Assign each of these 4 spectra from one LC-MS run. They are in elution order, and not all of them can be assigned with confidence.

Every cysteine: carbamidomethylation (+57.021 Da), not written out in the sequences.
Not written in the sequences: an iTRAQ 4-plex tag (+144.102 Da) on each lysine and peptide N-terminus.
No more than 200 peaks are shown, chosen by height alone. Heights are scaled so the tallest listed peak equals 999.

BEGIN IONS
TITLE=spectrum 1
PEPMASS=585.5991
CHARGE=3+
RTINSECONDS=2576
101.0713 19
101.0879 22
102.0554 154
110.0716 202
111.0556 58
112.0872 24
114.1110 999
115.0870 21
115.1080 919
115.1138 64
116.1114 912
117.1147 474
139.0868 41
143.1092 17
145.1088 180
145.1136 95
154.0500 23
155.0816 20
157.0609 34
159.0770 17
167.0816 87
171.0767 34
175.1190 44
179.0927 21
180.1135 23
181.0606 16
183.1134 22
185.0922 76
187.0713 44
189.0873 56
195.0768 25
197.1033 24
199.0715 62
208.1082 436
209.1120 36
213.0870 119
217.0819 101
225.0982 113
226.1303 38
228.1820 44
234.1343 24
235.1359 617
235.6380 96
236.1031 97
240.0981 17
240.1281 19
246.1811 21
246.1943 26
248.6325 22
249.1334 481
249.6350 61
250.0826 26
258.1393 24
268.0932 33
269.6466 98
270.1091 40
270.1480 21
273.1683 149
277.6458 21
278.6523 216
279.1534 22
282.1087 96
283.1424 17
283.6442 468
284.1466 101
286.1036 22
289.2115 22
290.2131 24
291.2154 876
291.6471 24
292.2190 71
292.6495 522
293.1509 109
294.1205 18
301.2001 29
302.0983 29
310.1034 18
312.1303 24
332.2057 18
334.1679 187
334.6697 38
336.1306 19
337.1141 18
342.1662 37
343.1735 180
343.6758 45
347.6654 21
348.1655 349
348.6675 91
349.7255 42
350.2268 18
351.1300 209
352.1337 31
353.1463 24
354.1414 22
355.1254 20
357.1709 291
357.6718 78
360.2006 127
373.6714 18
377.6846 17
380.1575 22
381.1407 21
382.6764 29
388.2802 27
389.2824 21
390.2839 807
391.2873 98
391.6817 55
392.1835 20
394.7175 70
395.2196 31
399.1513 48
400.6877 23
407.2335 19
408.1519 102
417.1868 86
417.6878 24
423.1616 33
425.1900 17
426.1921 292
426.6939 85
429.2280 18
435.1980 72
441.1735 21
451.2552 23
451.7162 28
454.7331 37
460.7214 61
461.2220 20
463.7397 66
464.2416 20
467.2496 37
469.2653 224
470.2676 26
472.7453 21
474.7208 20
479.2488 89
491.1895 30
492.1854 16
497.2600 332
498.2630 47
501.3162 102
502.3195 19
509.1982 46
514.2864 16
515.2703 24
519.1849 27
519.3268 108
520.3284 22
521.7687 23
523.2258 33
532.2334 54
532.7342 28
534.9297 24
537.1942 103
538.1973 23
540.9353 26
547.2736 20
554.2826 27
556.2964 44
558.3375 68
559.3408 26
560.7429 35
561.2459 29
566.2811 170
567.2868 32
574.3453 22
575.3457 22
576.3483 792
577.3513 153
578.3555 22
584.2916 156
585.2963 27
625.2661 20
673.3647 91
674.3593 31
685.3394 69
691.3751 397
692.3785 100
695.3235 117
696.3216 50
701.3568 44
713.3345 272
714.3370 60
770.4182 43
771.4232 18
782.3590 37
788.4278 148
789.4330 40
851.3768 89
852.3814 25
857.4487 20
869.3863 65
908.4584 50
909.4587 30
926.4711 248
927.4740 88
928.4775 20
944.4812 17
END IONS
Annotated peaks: y1 = 291.2154, y2 = 390.2839, y3 = 519.3268, y4 = 576.3483, y5 = 691.3751, y6 = 788.4278, y6^2 = 394.7175, b1 = 273.1683, b2 = 360.2006, b3 = 497.2600, b3^2 = 249.1334, b4^2 = 292.6495, b5 = 713.3345, b5^2 = 357.1709, y3-H2O = 501.3162, y4-H2O = 558.3375, y5-H2O = 673.3647, y6-H2O = 770.4182, y7-H2O = 857.4487, y7-H2O^2 = 429.2280, y8-H3PO4 = 944.4812, y8-H3PO4^2 = 472.7453, b2-NH3 = 343.1735, b3-H2O = 479.2488, b3-H2O^2 = 240.1281, b4-H2O = 566.2811, b4-H2O^2 = 283.6442, b5-H2O = 695.3235, b5-H2O^2 = 348.1655, b6-H3PO4 = 782.3590, b6-H3PO4^2 = 391.6817, b7-H3PO4 = 869.3863, b7-H3PO4^2 = 435.1980, a2 = 332.2057, a3 = 469.2653, a5 = 685.3394, int. GE-CO = 159.0770, int. SP-H2O = 167.0816, int. SP = 185.0922, int. GE = 187.0713, int. SE-CO = 189.0873, int. SH-CO = 197.1033, int. SE-H2O = 199.0715, int. PD = 213.0870, int. SE = 217.0819, int. SH = 225.0982, int. PDG = 270.1091, int. SHS-H2O = 294.1205, int. DGE = 302.0983, int. SHS = 312.1303, int. HSE-H2O = 336.1306, int. HSE = 354.1414, int. PDGE = 399.1513, int. SHSE = 441.1735, Q immonium = 101.0713, E immonium = 102.0554, H immonium = 110.0716, cleaved tag = 145.1088, reporter ion = 114.1110, reporter ion = 115.1080, reporter ion = 115.1138, reporter ion = 116.1114, reporter ion = 117.1147, b3^2 13C = 249.6350, b4-H2O^2 13C = 284.1466, y1 13C = 292.2190, b4^2 13C = 293.1509, b5-H2O^2 13C = 348.6675, b5^2 13C = 357.6718, y2 13C = 391.2873, b6-H3PO4^2 13C = 392.1835, y6^2 13C = 395.2196, a3 13C = 470.2676, b3 13C = 498.2630, y3-H2O 13C = 502.3195, y3 13C = 520.3284, y4-H2O 13C = 559.3408, b4-H2O 13C = 567.2868, y4 13C = 577.3513, y4 13C2 = 578.3555, y5 13C = 692.3785, b5-H2O 13C = 696.3216, b5 13C = 714.3370, y6-H2O 13C = 771.4232, y6 13C = 789.4330
First choice: QSHSES(ph)SPDGEVK (prob. 65%); or QSHS(ph)ESSPDGEVK (prob. 15%); or QSHSESS(ph)PDGEVK (prob. 15%)
Too few site-determining ions to place the modification firmly.

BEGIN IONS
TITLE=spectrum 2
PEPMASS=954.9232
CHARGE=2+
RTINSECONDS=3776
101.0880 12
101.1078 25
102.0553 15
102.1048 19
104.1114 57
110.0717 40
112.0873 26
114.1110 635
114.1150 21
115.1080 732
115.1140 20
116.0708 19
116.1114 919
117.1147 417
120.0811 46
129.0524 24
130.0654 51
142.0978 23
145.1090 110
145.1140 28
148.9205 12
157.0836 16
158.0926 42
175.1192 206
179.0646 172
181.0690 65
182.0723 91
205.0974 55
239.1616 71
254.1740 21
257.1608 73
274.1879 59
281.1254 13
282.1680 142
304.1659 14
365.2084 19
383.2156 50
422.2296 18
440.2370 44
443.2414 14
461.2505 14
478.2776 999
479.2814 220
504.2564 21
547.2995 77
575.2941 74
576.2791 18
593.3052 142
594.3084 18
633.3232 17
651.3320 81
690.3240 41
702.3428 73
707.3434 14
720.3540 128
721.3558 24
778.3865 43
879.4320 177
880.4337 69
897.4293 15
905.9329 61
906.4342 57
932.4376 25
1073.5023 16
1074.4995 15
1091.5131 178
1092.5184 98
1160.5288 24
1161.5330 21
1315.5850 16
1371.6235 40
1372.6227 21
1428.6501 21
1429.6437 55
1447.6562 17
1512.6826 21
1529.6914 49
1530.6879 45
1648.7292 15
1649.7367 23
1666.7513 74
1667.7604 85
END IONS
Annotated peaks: y1 = 175.1192, y2 = 274.1879, y4 = 478.2776, y5 = 593.3052, y6 = 707.3434, y7 = 778.3865, y8 = 879.4320, y10 = 1091.5131, b1 = 282.1680, b2 = 383.2156, b3 = 440.2370, b5 = 651.3320, y1-NH3 = 158.0926, y2-NH3 = 257.1608, y4-NH3 = 461.2505, y5-H2O = 575.2941, y5-NH3 = 576.2791, y6-NH3 = 690.3240, y10-H2O = 1073.5023, y11-H3PO4 = 1160.5288, y13-H3PO4 = 1371.6235, y14-H3PO4 = 1428.6501, y15-H3PO4 = 1529.6914, b2-H2O = 365.2084, b3-H2O = 422.2296, b5-H2O = 633.3232, b6-H3PO4 = 720.3540, b8-H3PO4 = 932.4376, a1 = 254.1740, prec-H3PO4^2 = 905.9329, int. GF = 205.0974, int. GFV = 304.1659, H immonium = 110.0717, R-NH3 immonium = 112.0873, F immonium = 120.0811, cleaved tag = 145.1090, reporter ion = 114.1110, reporter ion = 114.1150, reporter ion = 115.1080, reporter ion = 115.1140, reporter ion = 116.1114, reporter ion = 117.1147, y4 13C = 479.2814, y5 13C = 594.3084, b6-H3PO4 13C = 721.3558, y8 13C = 880.4337, prec-H3PO4^2 13C = 906.4342, y10-H2O 13C = 1074.4995, y10 13C = 1092.5184, y11-H3PO4 13C = 1161.5330, y13-H3PO4 13C = 1372.6227, y15-H3PO4 13C = 1530.6879
First choice: HTGPNS(ph)PDTANDGFVR (prob. 99%)

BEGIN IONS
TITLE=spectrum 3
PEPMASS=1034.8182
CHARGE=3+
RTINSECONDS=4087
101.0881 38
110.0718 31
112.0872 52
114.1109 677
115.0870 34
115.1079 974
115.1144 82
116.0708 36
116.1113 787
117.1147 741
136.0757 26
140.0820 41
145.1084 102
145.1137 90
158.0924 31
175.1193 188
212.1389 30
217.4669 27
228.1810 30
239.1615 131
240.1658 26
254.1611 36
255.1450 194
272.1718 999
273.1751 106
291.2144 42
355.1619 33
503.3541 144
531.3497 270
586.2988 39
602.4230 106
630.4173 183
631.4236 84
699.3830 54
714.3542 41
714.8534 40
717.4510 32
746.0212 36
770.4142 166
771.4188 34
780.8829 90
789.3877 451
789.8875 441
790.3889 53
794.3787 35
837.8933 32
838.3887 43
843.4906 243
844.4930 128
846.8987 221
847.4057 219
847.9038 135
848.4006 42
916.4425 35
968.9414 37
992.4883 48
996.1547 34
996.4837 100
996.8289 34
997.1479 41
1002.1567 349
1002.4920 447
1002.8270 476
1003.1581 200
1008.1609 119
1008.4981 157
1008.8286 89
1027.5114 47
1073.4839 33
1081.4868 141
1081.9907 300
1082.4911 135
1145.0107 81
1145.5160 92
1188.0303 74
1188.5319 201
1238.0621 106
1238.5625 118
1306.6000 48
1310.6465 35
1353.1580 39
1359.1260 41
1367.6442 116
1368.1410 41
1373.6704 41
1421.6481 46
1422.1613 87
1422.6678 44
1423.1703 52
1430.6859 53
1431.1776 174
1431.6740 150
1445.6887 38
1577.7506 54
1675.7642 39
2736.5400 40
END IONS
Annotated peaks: y1 = 175.1193, y2 = 272.1718, y5 = 586.2988, y6 = 699.3830, y7 = 770.4142, y9 = 1027.5114, y14 = 1577.7506, y14^2 = 789.3877, y15^2 = 846.8987, y19^2 = 1081.4868, b2 = 531.3497, b3 = 630.4173, b4 = 717.4510, y1-NH3 = 158.0924, y2-H2O = 254.1611, y2-NH3 = 255.1450, y12-NH3 = 1310.6465, y14-NH3^2 = 780.8829, y15-NH3 = 1675.7642, y15-H2O^2 = 837.8933, y15-NH3^2 = 838.3887, y22-H3PO4^2 = 1188.0303, y24-H3PO4^2 = 1373.6704, b6-H3PO4 = 843.4906, b11-H3PO4^2 = 714.3542, a2 = 503.3541, a3 = 602.4230, prec-H3PO4^3 = 1002.1567, int. PEQ = 355.1619, R-NH3 immonium = 112.0872, Y immonium = 136.0757, cleaved tag = 145.1084, reporter ion = 114.1109, reporter ion = 115.1079, reporter ion = 115.1144, reporter ion = 116.1113, reporter ion = 117.1147, y2 13C = 273.1751, b3 13C = 631.4236, b11-H3PO4^2 13C = 714.8534, y7 13C = 771.4188, y14^2 13C = 789.8875, y14^2 13C2 = 790.3889, b6-H3PO4 13C = 844.4930, y15^2 13C = 847.4057, y15^2 13C2 = 847.9038, y15^2 13C3 = 848.4006, prec-H3PO4^3 13C = 1002.4920, prec-H3PO4^3 13C2 = 1002.8270, prec-H3PO4^3 13C3 = 1003.1581, y19^2 13C = 1081.9907, y19^2 13C2 = 1082.4911, y22-H3PO4^2 13C = 1188.5319
First choice: NKVSGS(ph)PEQDDYSSGRQEALGQEPR (prob. 98%)

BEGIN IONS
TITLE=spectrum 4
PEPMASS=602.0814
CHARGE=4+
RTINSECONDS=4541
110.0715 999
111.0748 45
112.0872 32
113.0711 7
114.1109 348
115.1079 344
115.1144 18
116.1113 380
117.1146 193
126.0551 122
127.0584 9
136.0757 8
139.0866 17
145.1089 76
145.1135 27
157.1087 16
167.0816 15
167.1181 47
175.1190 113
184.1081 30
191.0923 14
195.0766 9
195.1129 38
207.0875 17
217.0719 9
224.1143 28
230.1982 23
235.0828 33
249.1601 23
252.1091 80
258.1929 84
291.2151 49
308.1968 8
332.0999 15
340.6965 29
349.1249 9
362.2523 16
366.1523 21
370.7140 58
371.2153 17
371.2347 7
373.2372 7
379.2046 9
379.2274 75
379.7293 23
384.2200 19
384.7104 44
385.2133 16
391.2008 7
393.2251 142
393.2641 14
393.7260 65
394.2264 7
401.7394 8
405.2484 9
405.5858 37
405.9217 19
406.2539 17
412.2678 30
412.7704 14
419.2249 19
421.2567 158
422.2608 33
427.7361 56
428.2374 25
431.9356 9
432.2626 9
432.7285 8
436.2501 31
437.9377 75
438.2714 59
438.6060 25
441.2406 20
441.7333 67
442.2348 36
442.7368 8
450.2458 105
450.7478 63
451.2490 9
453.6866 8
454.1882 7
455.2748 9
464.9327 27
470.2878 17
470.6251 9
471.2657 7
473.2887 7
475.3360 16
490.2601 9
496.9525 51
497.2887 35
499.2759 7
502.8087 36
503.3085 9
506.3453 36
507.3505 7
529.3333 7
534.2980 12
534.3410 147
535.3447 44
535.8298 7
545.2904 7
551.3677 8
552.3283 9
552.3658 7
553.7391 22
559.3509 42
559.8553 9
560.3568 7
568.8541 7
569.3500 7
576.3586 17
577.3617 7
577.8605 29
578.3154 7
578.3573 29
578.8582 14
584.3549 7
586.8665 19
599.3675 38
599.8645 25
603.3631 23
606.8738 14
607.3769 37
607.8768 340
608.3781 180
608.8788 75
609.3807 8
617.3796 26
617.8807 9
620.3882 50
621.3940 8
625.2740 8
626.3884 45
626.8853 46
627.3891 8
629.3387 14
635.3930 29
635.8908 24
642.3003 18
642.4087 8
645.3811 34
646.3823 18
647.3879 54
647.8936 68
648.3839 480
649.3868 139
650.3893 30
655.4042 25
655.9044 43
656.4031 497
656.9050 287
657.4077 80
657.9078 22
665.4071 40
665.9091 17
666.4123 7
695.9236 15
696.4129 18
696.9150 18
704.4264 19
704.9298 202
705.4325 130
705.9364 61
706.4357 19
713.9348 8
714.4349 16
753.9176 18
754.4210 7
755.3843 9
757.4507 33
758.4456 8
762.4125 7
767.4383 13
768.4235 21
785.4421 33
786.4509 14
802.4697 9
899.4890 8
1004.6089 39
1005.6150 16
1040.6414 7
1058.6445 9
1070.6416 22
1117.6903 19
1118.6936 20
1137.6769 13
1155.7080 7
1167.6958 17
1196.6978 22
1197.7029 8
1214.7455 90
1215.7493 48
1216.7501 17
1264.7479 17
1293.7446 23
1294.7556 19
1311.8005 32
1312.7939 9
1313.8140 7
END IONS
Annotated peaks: y1 = 175.1190, y3 = 576.3586, y10^2 = 753.9176, b1 = 258.1929, b2 = 421.2567, b3 = 534.3410, b4 = 648.3839, b5 = 785.4421, b5^2 = 393.2251, b6 = 899.4890, b6^2 = 450.2458, y1-H2O = 157.1087, y4-H3PO4 = 645.3811, y5-H2O^2 = 499.2759, y6-H3PO4 = 1004.6089, y6-H3PO4^2 = 502.8087, y7-H3PO4 = 1117.6903, y7-H3PO4^2 = 559.3509, y8-H3PO4 = 1214.7455, y8-H3PO4^2 = 607.8768, y9-H3PO4 = 1311.8005, y9-H3PO4^2 = 656.4031, y10-H3PO4^2 = 704.9298, b5-H2O = 767.4383, b5-NH3 = 768.4235, b5-H2O^2 = 384.2200, b5-NH3^2 = 384.7104, b6-H2O^2 = 441.2406, b6-NH3^2 = 441.7333, b7-NH3^2 = 490.2601, a1 = 230.1982, a2 = 393.2641, a3 = 506.3453, a4 = 620.3882, a5 = 757.4507, int. PP-CO = 167.1181, int. PP = 195.1129, int. NH-CO = 224.1143, int. NH = 252.1091, int. PPL = 308.1968, int. NHN = 366.1523, int. YIN = 391.2008, int. PPPL = 405.2484, H immonium = 110.0715, R-NH3 immonium = 112.0872, Y immonium = 136.0757, cleaved tag = 145.1089, reporter ion = 114.1109, reporter ion = 115.1079, reporter ion = 115.1144, reporter ion = 116.1113, reporter ion = 117.1146, H immonium 13C = 111.0748, b5-NH3^2 13C = 385.2133, b5^2 13C = 393.7260, b5^2 13C2 = 394.2264, b2 13C = 422.2608, b6-NH3^2 13C = 442.2348, b6-NH3^2 13C2 = 442.7368, b6^2 13C = 450.7478, b6^2 13C2 = 451.2490, y6-H3PO4^2 13C = 503.3085, a3 13C = 507.3505, b3 13C = 535.3447, y7-H3PO4^2 13C = 559.8553, y7-H3PO4^2 13C2 = 560.3568, y3 13C = 577.3617, y8-H3PO4^2 13C = 608.3781, y8-H3PO4^2 13C2 = 608.8788, y8-H3PO4^2 13C3 = 609.3807, a4 13C = 621.3940, y4-H3PO4 13C = 646.3823, b4 13C = 649.3868, b4 13C2 = 650.3893, y9-H3PO4^2 13C = 656.9050, y9-H3PO4^2 13C2 = 657.4077, y9-H3PO4^2 13C3 = 657.9078, y10-H3PO4^2 13C = 705.4325, y10-H3PO4^2 13C2 = 705.9364, y10-H3PO4^2 13C3 = 706.4357, y10^2 13C = 754.4210, b5 13C = 786.4509, y6-H3PO4 13C = 1005.6150, y7-H3PO4 13C = 1118.6936, y8-H3PO4 13C = 1215.7493, y8-H3PO4 13C2 = 1216.7501, y9-H3PO4 13C = 1312.7939
First choice: LYINHNPPPLSKS(ph)KER (prob. 80%); or LYINHNPPPLS(ph)KSKER (prob. 15%)
Too few site-determining ions to place the modification firmly.

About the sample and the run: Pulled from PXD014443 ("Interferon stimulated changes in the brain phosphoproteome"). Sample from Mus musculus. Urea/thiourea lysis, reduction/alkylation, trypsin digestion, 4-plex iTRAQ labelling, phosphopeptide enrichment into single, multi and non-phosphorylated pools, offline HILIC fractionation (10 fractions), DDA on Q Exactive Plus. Sample conditions: material: primary astrocytes; extract: singly phosphorylated peptides; fraction: 2. The proteins had been digested by trypsin.